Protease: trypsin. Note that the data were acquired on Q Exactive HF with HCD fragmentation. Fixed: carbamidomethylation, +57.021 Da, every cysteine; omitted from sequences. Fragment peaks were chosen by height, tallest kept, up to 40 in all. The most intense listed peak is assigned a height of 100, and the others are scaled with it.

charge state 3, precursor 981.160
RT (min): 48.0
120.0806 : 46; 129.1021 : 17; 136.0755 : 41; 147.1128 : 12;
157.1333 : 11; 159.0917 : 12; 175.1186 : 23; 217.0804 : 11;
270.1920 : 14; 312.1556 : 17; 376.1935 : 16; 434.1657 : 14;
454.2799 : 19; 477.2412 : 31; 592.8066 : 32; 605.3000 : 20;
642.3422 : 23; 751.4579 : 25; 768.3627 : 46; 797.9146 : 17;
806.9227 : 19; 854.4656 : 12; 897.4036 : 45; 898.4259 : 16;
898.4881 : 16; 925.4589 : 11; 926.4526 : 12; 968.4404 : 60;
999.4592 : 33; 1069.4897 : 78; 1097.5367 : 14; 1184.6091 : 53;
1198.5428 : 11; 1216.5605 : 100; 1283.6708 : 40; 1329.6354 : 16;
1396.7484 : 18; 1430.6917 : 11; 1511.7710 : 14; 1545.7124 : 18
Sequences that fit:
#1 RLPSPSLFGNDVIDTLFTAEYQTSNR, 0.99
Chemical formula: C130H201N35O43
Intensity explained: 81%
Bonds covered: 16 of 25
Neutral mass: 2940.458 Da
Residues whose order the peaks leave open: R1-L2, P3-S4, P5-D11, S24-N25
Labelled peaks: 120.0806 -> imm(F); 136.0755 -> imm(Y); 175.1186 -> y1+; 217.0804 -> internal DT; 270.1920 -> b2+; 376.1935 -> y3+; 434.1657 -> internal FGND; 454.2799 -> b4+; 477.2412 -> y4+; 592.8066 -> b11++; 605.3000 -> y5+; 642.3422 -> b12++; 768.3627 -> y6+; 797.9146 -> b15-H2O++; 806.9227 -> b15++; 854.4656 -> b16-H2O++; 897.4036 -> y7+; 968.4404 -> y8+; 1069.4897 -> y9+; 1184.6091 -> b11+; 1198.5428 -> y10-H2O+; 1216.5605 -> y10+; 1283.6708 -> b12+; 1329.6354 -> y11+; 1396.7484 -> b13+; 1430.6917 -> y12+; 1511.7710 -> b14+; 1545.7124 -> y13+